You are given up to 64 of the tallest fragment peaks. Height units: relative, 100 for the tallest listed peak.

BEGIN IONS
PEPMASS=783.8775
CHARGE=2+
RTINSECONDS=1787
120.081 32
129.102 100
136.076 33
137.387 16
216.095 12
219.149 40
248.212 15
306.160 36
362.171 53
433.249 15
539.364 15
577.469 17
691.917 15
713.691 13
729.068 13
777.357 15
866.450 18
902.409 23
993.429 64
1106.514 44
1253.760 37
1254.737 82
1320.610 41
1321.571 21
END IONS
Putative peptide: FVDVLSENEIDMR (firm)
Modified residues: none
Molecular formula: C67H107N17O24S
Calculated monoisotopic mass: 1565.7396 Da
Error: +0.6 ppm
Matched intensity: 42%
Backbone bonds with an ion: 6 of 12
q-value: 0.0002
Source protein: Acetolactate synthase (CPZ25_016760, A0A4P9CDC5)
Residues: 20-32
Taxon: Eubacterium maltosivorans
Precursor neutral mass: 1565.740 Da
Fragment assignments:
120.08 imm F
219.15 a2
306.16 y2
362.17 b3
777.36 y6
993.43 y8
1106.51 y9
1320.61 y11

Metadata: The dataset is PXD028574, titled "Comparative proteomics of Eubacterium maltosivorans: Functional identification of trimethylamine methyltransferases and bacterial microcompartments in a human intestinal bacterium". Sample species: Eubacterium maltosivorans. Recorded for this sample: material: cells; medium: basal medium with 2.5 g/L peptone and 2.5 g/L yeast extract; time: late exponential phase. Peptides were produced with trypsin as the protease. Fragmentation was carried out by HCD, with Orbitrap Exploris 480 as the instrument.